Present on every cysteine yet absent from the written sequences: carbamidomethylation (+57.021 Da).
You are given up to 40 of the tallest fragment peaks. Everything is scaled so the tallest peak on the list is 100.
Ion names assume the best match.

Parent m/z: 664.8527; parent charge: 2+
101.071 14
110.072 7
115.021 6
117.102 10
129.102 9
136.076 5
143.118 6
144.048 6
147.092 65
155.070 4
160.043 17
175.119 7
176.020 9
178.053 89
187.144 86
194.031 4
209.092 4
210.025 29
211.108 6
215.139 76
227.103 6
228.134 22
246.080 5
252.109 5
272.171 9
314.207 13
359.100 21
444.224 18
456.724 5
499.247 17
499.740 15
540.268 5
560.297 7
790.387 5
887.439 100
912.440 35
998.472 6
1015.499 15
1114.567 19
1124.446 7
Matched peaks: y1 +R (175.119), y2 +P (272.171), y4 +CK (560.297), y6 +TE (790.387), y7 +P (887.439), y7^2 (444.224), y8 +Q (1015.499), y9 +V (1114.567), b2 +TI (215.139), b3 +V (314.207), y8-NH3 (998.472), y8-H2O^2 (499.247), y8-NH3^2 (499.740), a2 (187.144), internal VQ (228.134), immonium Q (101.071)
Best candidate: TIVQPTECKPR (confident)
Modified residues: only the fixed ones
Elemental formula: C56H97N17O18S
Calculated mass: 1327.6918 Da
Precursor mass error: -0.7 ppm
Bond coverage: 7 of 10
Observed mass: 1327.691 Da

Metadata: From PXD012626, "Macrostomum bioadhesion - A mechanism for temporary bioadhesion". The sample was taken from Macrostomum lignano. Recorded for this sample: strain: DV1; material: adhesive footprints. The proteins had been digested by trypsin. Tandem mass spectra were obtained on Q Exactive by means of HCD fragmentation.